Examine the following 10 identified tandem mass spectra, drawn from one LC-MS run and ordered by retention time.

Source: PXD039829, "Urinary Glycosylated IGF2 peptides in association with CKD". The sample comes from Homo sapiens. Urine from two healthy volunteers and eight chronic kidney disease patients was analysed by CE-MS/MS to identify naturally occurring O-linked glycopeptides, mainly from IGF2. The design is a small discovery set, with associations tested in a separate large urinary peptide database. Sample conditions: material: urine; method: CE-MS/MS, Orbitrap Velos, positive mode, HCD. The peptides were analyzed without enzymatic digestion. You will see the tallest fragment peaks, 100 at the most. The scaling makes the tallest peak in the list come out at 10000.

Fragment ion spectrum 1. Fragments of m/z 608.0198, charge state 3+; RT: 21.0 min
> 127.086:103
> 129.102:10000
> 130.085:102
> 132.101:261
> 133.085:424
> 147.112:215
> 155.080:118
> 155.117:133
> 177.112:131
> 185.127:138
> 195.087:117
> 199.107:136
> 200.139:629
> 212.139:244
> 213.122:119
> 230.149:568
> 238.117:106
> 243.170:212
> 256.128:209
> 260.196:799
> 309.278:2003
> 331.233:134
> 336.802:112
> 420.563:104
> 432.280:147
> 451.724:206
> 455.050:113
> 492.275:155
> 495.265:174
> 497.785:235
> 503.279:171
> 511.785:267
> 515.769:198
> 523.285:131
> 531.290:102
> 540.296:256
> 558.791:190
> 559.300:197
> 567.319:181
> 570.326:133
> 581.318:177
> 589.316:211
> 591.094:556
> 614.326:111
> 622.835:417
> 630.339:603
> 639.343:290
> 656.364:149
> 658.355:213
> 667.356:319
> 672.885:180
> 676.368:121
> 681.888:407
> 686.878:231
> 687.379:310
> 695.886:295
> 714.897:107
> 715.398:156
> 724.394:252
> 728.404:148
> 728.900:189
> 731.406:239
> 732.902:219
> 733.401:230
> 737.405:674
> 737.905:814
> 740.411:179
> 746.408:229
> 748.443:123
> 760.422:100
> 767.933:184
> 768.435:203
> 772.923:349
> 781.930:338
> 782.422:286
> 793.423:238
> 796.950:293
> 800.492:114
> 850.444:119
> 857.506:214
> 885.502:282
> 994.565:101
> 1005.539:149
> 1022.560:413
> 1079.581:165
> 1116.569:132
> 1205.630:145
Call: TKKFSRHHGPTITAKL
Estimated probability: 0.99
Fragment matches:
- 737.905: b13-H2O++ M+1
- 260.196: y2
- 737.405: b13-H2O++
- 630.339: b11-H2O++
- 230.149: b2
- 1022.560: b8
- 772.923: b14-H2O++
- 781.930: b14++
- 687.379: b12-NH3++
- 695.886: b12++
- 796.950: y14++
- 639.343: b11++
- 885.502: b7
- 511.785: b8++
- 132.101: y1
- 540.296: b9++
- 724.394: y13-NH3++
- 212.139: b2-H2O
- 686.878: b12-H2O++
- 733.401: y13++ M+1
- 746.408: b13++
- 732.902: y13++
- 857.506: a7
- 243.170: y2-NH3
- 256.128: int. GPT
- 1079.581: b9
- 1005.539: b8-NH3
- 432.280: y4
- 331.233: y3
- 748.443: b6
- 213.122: b2-NH3
- 800.492: y8
- 238.117: int. GPT-H2O
- 531.290: b9-H2O++
- 994.565: a8

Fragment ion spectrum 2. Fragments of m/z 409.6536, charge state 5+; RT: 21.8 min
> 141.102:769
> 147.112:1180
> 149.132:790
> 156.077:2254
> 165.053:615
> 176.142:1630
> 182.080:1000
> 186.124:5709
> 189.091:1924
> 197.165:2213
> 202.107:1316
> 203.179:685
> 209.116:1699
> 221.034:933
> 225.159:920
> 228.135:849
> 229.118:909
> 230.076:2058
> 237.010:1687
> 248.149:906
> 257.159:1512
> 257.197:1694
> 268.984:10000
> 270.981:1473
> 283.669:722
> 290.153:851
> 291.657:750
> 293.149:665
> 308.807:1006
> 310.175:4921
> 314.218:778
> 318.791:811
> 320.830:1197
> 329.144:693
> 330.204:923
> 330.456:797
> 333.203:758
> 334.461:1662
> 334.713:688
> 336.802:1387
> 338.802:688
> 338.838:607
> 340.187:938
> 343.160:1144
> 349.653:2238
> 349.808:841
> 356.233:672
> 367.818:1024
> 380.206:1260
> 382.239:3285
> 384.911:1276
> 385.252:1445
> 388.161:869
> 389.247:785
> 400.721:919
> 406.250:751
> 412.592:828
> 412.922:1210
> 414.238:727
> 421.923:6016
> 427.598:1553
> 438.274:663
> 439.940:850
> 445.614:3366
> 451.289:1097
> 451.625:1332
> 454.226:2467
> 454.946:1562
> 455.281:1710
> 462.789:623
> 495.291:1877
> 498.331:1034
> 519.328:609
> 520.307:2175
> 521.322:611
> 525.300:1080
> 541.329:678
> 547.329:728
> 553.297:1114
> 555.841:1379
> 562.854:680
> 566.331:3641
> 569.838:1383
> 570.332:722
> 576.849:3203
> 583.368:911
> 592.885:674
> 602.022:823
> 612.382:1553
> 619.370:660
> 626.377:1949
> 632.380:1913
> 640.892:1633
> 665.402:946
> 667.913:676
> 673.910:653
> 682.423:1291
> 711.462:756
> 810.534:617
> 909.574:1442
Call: KIDNVKKARVQVVAGKKY
Estimated probability: 0.99
Fragment matches:
- 310.175: y2
- 566.331: y5
- 454.226: b4-NH3
- 632.380: b11-NH3++
- 495.291: y4
- 640.892: b11++
- 427.598: b11+++
- 257.159: int. AGK
- 385.252: int. AGKK
- 384.911: b10+++
- 343.160: int. IDN
- 553.297: b5-NH3
- 182.080: y1
- 665.402: y6
- 340.187: b3-NH3
- 225.159: b2-NH3
- 248.149: y4++
- 228.135: int. VAG
- 314.218: int. GKK
- 333.203: y6++
- 406.250: p-NH3^5
- 283.669: y5++
- 570.332: b5
- 329.144: int. DNV
- 293.149: y2-NH3
- 438.274: y3
- 673.910: y12++

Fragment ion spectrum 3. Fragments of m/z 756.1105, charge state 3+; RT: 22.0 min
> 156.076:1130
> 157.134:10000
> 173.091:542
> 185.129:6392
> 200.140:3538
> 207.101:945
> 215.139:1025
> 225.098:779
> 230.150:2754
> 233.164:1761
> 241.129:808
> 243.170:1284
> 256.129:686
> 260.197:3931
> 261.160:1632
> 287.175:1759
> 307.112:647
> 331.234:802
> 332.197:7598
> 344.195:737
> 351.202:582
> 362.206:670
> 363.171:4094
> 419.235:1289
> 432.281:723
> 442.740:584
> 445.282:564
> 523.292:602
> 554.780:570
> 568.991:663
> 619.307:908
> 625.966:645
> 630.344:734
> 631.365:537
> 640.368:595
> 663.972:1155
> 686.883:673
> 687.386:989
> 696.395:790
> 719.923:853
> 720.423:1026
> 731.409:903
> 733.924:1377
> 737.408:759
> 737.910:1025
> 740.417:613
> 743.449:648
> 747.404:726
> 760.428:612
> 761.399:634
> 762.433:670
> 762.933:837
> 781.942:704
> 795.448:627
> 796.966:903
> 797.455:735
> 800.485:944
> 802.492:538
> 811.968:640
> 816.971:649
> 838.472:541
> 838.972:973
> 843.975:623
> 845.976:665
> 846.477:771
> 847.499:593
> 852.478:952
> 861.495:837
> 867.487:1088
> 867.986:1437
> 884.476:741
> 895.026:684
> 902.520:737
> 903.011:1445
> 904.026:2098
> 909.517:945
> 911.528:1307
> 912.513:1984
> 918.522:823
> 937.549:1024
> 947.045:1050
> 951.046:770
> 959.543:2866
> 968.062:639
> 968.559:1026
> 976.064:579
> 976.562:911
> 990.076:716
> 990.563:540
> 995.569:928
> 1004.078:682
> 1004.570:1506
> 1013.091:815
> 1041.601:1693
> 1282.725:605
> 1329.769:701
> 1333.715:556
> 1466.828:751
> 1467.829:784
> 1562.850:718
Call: AIFLTKKFSRHHGPTITAKL
Estimated probability: 0.99
Fragment matches:
- 157.134: a2
- 332.197: b3
- 185.129: b2
- 260.197: y2
- 200.140: int. AK
- 959.543: b17-H2O++
- 230.150: int. TK
- 233.164: int. IF-CO
- 1041.601: y18++
- 261.160: int. IF
- 903.011: y16-NH3++
- 733.924: b12++
- 911.528: y16++
- 243.170: y2-NH3
- 968.559: b17++
- 215.139: int. LT
- 937.549: y9
- 852.478: b15-H2O++
- 909.517: b16-NH3++
- 800.485: y8
- 995.569: b18-NH3++
- 796.966: y14++
- 762.933: b13++ M+1
- 861.495: b15++
- 331.234: y3
- 1467.829: b12 M+1
- 1466.828: b12
- 344.195: int. FLT-H2O
- 902.520: y16-H2O++
- 432.281: y4
- 1329.769: b11
- 256.129: int. GPT
- 1004.078: b18++
- 362.206: int. FLT
- 762.433: b13++
- 968.062: y17++
- 445.282: b4
- 173.091: int. TA

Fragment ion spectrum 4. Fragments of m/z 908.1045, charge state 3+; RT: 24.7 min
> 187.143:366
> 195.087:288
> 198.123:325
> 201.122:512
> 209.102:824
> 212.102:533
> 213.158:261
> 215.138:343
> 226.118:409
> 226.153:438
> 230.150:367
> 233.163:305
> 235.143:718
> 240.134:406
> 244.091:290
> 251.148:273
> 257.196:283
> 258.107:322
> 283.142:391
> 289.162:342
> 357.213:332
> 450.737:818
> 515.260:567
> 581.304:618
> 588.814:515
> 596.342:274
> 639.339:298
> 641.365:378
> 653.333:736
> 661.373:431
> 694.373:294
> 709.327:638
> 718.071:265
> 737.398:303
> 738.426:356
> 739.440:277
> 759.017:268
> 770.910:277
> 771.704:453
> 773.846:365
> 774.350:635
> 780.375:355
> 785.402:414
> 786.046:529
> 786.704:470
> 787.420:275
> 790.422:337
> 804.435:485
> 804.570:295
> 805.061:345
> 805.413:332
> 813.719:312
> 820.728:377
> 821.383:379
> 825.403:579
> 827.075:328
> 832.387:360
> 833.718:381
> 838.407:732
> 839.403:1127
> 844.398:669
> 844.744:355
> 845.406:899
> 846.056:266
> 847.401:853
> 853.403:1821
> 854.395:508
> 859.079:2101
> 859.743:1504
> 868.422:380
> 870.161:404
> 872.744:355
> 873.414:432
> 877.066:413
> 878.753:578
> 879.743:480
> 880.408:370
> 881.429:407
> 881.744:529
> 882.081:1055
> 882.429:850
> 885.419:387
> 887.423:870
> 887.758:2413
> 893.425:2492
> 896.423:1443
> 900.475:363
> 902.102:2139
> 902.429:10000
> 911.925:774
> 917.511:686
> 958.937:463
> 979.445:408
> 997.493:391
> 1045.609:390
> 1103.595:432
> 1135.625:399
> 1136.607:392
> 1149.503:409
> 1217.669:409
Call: VYKGGRERTEEQMEEYRGRTTF
Estimated probability: 0.90
Fragment matches:
- 902.429: p-NH3+++
- 902.102: p-H2O+++
- 847.401: b14++
- 450.737: y7++
- 911.925: b15++
- 653.333: b11++
- 838.407: b14-H2O++
- 235.143: a2
- 709.327: y11++
- 774.350: y12++ M+1
- 581.304: y5
- 515.260: y8++
- 588.814: b10++
- 661.373: b6
- 820.728: y20+++
- 773.846: y12++
- 900.475: y7
- 790.422: b7
- 737.398: y6

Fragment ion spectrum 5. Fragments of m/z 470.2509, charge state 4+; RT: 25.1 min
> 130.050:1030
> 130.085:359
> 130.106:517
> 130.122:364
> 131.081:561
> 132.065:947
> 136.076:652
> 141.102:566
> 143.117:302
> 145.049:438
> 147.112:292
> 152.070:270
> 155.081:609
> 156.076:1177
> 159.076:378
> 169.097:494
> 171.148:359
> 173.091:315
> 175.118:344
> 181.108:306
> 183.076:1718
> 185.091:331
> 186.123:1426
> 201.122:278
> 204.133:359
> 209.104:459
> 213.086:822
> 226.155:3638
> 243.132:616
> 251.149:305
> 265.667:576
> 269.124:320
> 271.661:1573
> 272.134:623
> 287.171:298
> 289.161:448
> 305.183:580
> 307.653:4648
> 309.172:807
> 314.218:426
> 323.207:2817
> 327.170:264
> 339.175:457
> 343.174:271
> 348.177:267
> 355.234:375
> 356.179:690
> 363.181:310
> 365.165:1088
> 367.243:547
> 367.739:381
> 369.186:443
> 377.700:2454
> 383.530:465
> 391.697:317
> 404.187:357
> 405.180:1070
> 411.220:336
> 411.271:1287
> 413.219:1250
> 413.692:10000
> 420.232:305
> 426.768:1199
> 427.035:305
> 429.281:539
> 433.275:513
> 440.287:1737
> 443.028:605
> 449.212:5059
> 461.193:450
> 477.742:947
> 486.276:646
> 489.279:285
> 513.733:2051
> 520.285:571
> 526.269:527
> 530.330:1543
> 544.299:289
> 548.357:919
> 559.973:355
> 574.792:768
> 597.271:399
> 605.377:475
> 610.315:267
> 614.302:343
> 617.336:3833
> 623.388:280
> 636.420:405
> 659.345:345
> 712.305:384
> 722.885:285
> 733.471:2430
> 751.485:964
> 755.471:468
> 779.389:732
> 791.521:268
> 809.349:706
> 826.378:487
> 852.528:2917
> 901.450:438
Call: (+42.01)-SAPDEGRRDPPKPKGKT
Estimated probability: 0.99
Fragment matches:
- 852.528: y8
- 513.733: b9++
- 183.076: b2-H2O
- 530.330: y5
- 426.768: y8++
- 130.050: b1
- 305.183: y3
- 265.667: y5++
- 433.275: y4
- 755.471: y7
- 559.973: y15+++
- 173.091: a2
- 420.232: y15++++
- 287.171: y3-H2O
- 489.279: y13+++

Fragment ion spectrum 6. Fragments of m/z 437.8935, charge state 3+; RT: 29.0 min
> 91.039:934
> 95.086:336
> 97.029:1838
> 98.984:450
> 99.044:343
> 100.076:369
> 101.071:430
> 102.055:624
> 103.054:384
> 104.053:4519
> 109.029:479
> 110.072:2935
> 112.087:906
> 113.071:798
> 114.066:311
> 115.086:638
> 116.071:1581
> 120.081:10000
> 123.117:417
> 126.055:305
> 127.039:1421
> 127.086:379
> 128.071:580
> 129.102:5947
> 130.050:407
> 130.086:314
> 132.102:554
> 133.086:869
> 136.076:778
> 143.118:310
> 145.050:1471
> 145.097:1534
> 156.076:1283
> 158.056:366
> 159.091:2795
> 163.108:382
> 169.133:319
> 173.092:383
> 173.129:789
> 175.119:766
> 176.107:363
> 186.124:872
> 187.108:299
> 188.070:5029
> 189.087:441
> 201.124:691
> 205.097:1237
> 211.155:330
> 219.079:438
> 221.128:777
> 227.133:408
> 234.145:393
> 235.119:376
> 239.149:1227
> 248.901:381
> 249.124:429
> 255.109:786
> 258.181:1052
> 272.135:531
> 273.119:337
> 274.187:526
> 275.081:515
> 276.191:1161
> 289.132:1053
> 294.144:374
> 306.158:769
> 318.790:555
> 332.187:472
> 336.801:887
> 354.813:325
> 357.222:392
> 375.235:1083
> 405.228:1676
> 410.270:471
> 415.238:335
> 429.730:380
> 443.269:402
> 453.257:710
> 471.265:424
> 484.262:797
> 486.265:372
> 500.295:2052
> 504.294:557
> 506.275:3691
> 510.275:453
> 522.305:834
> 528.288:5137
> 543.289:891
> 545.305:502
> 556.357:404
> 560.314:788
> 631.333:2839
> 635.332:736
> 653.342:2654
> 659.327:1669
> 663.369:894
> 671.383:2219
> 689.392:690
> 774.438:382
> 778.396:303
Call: RVGGTGMFTVRM
Estimated probability: 0.99
Fragment matches:
- 120.081: b2-NH3++
- 528.288: b6
- 104.053: imm(M)
- 506.275: y4
- 631.333: a7
- 653.342: y5
- 500.295: a6
- 405.228: y3
- 659.327: b7
- 239.149: b2-NH3
- 289.132: y2-NH3
- 112.087: imm(R-NH3)
- 306.158: y2
- 635.332: y5-H2O
- 453.257: b5-H2O
- 504.294: int. FTVR
- 510.275: b6-H2O
- 471.265: b5
- 227.133: b5-H2O++
- 443.269: a5
- 357.222: int. TVR
- 273.119: int. GGTG

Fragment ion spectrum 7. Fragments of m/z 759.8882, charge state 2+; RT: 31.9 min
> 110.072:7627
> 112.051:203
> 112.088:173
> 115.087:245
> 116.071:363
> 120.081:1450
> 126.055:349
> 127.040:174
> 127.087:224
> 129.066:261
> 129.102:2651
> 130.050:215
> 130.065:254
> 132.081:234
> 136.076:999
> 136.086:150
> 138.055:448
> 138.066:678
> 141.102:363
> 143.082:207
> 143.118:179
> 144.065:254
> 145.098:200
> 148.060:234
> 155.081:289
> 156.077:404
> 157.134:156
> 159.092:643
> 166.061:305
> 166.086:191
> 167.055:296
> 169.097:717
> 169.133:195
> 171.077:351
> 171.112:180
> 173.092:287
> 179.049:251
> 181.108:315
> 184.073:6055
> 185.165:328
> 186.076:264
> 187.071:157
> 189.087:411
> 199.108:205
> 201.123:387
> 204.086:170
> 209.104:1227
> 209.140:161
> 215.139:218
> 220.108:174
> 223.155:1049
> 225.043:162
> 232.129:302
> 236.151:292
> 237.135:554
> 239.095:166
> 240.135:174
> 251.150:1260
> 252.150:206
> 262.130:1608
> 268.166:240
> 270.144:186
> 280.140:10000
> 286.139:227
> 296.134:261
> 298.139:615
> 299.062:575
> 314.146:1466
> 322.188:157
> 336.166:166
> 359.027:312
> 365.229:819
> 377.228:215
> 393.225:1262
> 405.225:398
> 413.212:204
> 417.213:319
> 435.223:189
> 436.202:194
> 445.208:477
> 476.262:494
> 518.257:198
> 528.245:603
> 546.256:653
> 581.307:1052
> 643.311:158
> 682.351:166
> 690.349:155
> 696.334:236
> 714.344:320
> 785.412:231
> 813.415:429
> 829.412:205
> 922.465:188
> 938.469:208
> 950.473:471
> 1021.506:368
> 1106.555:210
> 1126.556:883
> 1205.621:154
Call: AAHLPAEFTPAVHAS
Estimated probability: 0.99
Fragment matches:
- 280.140: b3
- 110.072: imm(H)
- 262.130: b3-H2O
- 314.146: y3
- 120.081: imm(F)
- 393.225: b4
- 251.150: int. HL
- 209.104: int. AH
- 581.307: y6
- 223.155: int. HL-CO
- 1126.556: y11
- 365.229: a4
- 169.097: int. PA
- 546.256: int. PAEFT
- 298.139: int. PAE
- 237.135: int. VH
- 476.262: int. PAVHA
- 445.208: int. PAEF
- 405.225: int. PAVH
- 141.102: int. PA-CO
- 417.213: int. FTPA
- 181.108: int. AH-CO
- 296.134: y3-H2O
- 115.087: a2
- 268.166: int. PAV
- 1106.555: b11
- 938.469: b9
- 143.082: b2
- 252.150: a3
- 829.412: y8
- 199.108: int. TP
- 413.212: y4
- 518.257: b10++
- 270.144: int. TPA
- 171.112: int. AV
- 143.118: int. AV-CO
- 682.351: y7
- 209.140: int. VH-CO
- 643.311: int. PAEFTP
- 322.188: int. AHL
- 690.349: b7
- 1205.621: b12

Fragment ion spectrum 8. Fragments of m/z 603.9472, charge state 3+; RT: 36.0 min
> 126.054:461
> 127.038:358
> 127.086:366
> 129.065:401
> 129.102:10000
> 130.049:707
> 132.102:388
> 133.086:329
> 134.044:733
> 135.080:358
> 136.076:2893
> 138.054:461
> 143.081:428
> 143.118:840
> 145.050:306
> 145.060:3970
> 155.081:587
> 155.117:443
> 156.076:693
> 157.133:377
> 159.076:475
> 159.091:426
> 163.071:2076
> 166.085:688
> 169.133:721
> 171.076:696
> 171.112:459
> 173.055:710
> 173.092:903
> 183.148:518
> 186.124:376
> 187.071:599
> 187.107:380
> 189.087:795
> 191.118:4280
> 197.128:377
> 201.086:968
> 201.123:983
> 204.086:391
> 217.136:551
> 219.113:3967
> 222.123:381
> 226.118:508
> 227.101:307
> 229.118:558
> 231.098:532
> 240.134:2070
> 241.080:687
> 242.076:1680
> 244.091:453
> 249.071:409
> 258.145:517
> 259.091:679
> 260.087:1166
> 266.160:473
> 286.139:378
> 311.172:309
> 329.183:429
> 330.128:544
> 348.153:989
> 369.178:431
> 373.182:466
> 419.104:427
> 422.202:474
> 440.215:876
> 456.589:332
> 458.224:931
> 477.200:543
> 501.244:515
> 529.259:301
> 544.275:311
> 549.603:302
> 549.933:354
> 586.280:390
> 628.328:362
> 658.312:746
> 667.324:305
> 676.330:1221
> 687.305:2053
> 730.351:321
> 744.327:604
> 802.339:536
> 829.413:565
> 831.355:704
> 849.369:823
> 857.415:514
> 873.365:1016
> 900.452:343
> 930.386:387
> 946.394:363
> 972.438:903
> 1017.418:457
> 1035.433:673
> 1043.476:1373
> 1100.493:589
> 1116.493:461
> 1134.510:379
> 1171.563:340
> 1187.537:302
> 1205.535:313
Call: FAEEKAVADTRDQADGS
Estimated probability: 0.99
Fragment matches:
- 191.118: a2
- 145.060: y2-H2O
- 219.113: b2
- 163.071: y2
- 676.330: b6
- 260.087: y3-H2O
- 348.153: b3
- 458.224: int. AEEK
- 849.369: y8
- 658.312: b6-H2O
- 831.355: y8-H2O
- 1035.433: y10
- 829.413: b8-NH3
- 330.128: int. AEE
- 477.200: b4
- 501.244: int. TRDQ
- 373.182: int. DTR
- 1116.493: y11-H2O
- 1017.418: y10-H2O
- 244.091: int. ADG
- 329.183: int. EKA
- 1134.510: y11
- 286.139: int. VAD
- 946.394: y9-H2O
- 1205.535: y12
- 311.172: int. EKA-H2O
- 667.324: b12++
- 1187.537: y12-H2O

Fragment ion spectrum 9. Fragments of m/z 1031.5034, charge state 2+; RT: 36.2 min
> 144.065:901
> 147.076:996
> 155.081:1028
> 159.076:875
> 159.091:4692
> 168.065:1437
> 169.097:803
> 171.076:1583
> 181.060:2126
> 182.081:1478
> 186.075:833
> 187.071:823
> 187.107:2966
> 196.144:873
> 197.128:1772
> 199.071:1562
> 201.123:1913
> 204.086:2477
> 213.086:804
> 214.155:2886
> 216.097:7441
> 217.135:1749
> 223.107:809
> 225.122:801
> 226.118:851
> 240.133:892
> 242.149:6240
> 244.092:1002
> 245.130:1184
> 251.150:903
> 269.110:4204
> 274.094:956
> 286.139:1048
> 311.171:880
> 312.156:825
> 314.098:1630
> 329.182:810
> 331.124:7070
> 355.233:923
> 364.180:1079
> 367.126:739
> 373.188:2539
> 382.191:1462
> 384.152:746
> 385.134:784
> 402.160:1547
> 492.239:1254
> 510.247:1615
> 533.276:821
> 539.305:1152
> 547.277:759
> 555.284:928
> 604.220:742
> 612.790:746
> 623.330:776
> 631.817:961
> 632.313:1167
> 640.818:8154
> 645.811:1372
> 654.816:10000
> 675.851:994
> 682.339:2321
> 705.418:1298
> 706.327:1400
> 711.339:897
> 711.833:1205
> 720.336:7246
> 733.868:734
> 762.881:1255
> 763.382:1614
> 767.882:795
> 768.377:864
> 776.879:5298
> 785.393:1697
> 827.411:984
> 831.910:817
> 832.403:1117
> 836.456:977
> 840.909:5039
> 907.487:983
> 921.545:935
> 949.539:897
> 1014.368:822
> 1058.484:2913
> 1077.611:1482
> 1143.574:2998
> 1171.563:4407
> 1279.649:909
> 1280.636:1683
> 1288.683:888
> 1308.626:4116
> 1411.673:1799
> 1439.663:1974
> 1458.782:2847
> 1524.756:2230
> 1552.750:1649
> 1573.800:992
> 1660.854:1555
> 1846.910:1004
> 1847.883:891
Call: SQDASDGLQRLHMLQISY
Estimated probability: 0.99
Fragment matches:
- 654.816: b12++
- 216.097: b2
- 720.336: b13++
- 331.124: b3
- 242.149: int. LQ
- 776.879: b14++
- 840.909: b15++
- 1171.563: b11
- 269.110: y2
- 1308.626: b12
- 1143.574: a11
- 1058.484: b10
- 214.155: int. LQ-CO
- 1458.782: y12
- 373.188: int. MLQ
- 1524.756: a14
- 1439.663: b13
- 201.123: int. IS
- 1411.673: a13
- 217.135: int. ML-CO
- 1280.636: a12
- 1552.750: b14
- 314.098: b3-NH3
- 510.247: int. HMLQ
- 199.071: b2-NH3
- 1660.854: y14
- 402.160: b4
- 182.081: y1
- 382.191: int. LHM
- 645.811: b12-H2O++
- 492.239: y4-H2O
- 245.130: int. ML
- 832.403: b15-NH3++
- 286.139: int. DGL
- 1846.910: y16
- 244.092: int. QD
- 1573.800: y13
- 355.233: int. LQI
- 251.150: int. LH
- 711.339: b13-H2O++
- 1288.683: y10
- 311.171: int. QIS-H2O
- 159.076: int. AS
- 768.377: b14-H2O++ M+1
- 187.071: int. DA
- 831.910: b15-H2O++
- 329.182: int. QIS
- 767.882: b14-H2O++
- 385.134: b4-NH3
- 384.152: b4-H2O
- 604.220: b6

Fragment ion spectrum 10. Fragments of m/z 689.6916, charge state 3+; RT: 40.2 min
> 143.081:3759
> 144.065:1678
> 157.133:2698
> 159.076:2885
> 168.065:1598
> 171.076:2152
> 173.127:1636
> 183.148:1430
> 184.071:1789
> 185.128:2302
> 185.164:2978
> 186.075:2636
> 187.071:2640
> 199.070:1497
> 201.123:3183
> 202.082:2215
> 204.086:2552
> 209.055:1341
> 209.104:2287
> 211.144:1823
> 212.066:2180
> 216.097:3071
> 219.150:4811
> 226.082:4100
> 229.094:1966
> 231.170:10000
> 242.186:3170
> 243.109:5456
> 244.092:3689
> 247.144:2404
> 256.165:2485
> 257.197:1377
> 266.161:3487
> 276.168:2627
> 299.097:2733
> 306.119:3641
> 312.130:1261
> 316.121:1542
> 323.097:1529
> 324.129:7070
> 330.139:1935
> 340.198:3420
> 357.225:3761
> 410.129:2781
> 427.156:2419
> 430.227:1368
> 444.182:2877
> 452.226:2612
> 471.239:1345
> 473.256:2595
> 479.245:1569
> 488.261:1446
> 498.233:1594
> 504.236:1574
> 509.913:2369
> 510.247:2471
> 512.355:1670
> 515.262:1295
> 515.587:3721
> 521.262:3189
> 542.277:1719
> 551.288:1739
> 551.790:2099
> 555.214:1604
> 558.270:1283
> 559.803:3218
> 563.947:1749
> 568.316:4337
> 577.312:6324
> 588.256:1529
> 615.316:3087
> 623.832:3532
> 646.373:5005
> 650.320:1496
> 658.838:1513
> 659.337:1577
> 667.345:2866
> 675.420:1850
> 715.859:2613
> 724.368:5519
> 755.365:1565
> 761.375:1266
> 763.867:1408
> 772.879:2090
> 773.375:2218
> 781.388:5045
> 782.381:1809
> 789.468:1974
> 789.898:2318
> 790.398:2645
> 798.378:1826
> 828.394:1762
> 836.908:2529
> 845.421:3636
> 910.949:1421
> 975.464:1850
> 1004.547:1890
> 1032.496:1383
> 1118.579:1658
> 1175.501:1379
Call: AALKKYNSQNQSNNQFVL
Estimated probability: 0.99
Fragment matches:
- 231.170: y2
- 724.368: b13++
- 781.388: b14++
- 143.081: b2
- 845.421: b15++
- 623.832: b11++
- 559.803: b10++
- 615.316: b11-NH3++
- 444.182: int. NSQN
- 667.345: b12++
- 715.859: b13-NH3++
- 836.908: b15-NH3++
- 256.165: b3
- 773.375: b14-NH3++ M+1
- 551.790: b10-NH3++ M+1
- 772.879: b14-NH3++
- 789.468: b7
- 330.139: int. NSQ
- 1004.547: b9
- 675.420: b6
- 551.288: b10-NH3++
- 512.355: b5
- 1118.579: b10
- 659.337: b12-NH3++ M+1
- 658.838: b12-NH3++
- 312.130: int. NSQ-H2O